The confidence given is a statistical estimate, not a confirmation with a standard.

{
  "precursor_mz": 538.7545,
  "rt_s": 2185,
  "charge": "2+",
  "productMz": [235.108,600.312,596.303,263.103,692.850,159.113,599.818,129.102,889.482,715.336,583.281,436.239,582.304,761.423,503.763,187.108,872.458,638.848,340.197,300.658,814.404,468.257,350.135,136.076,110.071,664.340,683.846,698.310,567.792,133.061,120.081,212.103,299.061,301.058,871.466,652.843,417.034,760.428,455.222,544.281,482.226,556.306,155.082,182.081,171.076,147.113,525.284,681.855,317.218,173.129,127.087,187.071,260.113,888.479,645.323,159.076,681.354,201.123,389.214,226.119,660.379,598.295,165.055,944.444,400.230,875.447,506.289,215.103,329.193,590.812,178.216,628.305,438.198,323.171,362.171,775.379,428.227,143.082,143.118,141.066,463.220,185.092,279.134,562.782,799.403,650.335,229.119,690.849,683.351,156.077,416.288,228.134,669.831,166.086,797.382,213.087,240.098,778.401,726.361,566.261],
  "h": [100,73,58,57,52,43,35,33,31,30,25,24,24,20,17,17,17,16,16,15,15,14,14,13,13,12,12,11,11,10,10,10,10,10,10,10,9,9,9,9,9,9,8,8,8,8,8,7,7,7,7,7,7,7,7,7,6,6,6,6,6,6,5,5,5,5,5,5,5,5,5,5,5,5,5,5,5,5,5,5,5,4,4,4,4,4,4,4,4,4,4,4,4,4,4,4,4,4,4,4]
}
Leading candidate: DFVDPNKQN
Confidence in the match: high, 99%
Explained intensity: 32%; Cleavages seen: 5 of 8; Taxon: Homo sapiens; Order taken from the database: D1-F2, P5-N6, K7-Q8
Labelled peaks:
- imm(F), 120.081
- y1, 133.061
- a2, 235.108
- b2, 263.103
- y5²⁺, 300.658
- internal-PNK, 340.197
- b3, 362.171
- y3, 389.214
- internal-DPNK, 455.222
- internal-PNKQ, 468.257
- y5-NH3, 583.281
- y5, 600.312
- y6-NH3, 698.310
- y6, 715.336
- y7-NH3, 797.382
- y7, 814.404
- b8, 944.444

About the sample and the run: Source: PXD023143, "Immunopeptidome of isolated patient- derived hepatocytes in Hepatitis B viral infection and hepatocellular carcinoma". Species of origin: Homo sapiens. Experimental condition: extract: HLA-I bound peptides (immunoprecipitation). These are peptides measured without any protease digest. Instrument = Orbitrap Fusion Lumos; fragmentation = HCD.